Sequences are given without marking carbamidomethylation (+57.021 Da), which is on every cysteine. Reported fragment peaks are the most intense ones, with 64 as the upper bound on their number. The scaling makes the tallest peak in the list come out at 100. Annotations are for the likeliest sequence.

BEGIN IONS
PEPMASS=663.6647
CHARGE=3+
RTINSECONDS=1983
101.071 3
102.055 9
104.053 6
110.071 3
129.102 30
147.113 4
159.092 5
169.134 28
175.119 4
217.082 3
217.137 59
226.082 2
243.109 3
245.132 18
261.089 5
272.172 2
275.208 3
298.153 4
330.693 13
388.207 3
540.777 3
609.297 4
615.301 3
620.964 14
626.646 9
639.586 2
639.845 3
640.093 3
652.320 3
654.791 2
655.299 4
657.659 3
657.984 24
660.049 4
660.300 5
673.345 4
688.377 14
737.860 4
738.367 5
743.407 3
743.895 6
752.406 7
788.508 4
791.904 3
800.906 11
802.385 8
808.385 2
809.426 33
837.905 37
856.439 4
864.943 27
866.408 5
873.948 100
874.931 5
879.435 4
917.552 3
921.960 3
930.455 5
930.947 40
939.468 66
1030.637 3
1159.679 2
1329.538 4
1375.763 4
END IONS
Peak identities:
930.947 → y15 2+
837.905 → y14 2+
657.984 → precursor-NH3 3+
620.964 → y15 3+
102.055 → immonium E
802.385 → y13 2+
159.092 → immonium W
738.367 → y12 2+ isotope
737.860 → y12 2+
673.345 → y11 2+
609.297 → y10 2+
175.119 → y1
298.153 → b2-NH3
657.659 → precursor-H2O 3+
101.071 → immonium Q
Best hit: KWAEEKAEREQEQATR [probable, 90%]
Molecular formula: C83H133N27O30 | Calculated monoisotopic mass: 1987.9712 Da | Matched intensity: 24% | Bond coverage: 7 of 15 | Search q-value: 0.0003 | Residues whose order the peaks leave open: A7-T15

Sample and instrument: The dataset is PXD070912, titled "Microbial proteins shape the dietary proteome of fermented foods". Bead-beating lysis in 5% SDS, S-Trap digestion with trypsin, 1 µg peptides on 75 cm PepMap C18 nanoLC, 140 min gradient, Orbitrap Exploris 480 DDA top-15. Conditions of this sample: material: tempeh; extract: SDS lysate, S-Trap tryptic peptides. The peptides come from proteins digested with trypsin. Note that the data were acquired on Orbitrap Exploris 480 with HCD fragmentation.